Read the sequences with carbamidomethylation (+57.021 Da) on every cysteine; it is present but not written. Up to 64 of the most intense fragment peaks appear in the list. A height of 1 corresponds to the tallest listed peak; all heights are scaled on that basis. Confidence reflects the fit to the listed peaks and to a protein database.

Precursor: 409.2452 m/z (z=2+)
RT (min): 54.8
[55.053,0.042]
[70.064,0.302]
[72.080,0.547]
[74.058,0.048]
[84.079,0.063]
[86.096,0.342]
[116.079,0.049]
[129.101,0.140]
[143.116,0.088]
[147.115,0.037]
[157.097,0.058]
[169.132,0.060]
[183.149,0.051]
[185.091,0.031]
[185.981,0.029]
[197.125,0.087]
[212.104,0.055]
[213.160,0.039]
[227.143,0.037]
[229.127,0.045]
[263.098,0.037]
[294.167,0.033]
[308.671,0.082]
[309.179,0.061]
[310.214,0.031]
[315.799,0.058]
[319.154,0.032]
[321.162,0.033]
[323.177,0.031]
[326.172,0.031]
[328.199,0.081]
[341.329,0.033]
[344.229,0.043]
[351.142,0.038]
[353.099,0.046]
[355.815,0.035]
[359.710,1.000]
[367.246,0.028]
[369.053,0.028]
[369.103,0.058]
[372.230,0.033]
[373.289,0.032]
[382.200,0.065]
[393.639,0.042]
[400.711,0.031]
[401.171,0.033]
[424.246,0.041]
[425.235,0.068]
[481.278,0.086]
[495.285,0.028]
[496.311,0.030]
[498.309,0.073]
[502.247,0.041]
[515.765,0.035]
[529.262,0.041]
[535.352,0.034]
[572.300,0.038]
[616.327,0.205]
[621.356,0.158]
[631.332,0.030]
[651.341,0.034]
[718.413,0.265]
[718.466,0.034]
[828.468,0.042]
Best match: VPIDVFK (prob. 90%)
PTMs: none | Mass error: +1.6 ppm | Backbone bonds with an ion: 5 of 6 | From protein: Succinate--CoA ligase [ADP-forming] subunit beta, mitochondrial (L484_005931, W9R0G6) | Protein positions: 182-188 | Measured neutral mass: 816.476 Da | Residues whose order the peaks leave open: V5-F6
Identified fragments:
y1	147.115
y5	621.356
y6	718.413
y6++	359.710
b2	197.125
b3	310.214
b4	425.235
y1-H2O	129.101
a2	169.132
PID internal	326.172
immonium P	70.064
immonium V	72.080
immonium K-NH3	84.079
immonium L/I	86.096

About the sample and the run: Sampled organism(s): Morus alba. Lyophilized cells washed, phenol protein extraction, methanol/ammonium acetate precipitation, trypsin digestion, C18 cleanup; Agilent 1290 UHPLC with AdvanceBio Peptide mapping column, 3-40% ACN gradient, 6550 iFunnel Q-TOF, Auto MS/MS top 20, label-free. Recorded for this sample: material: suspension culture cells; extract: total protein, phenol extraction, tryptic digest. Peptides were produced with trypsin as the protease. Acquisition: CID on 6550 iFunnel Q-TOF LC/MS.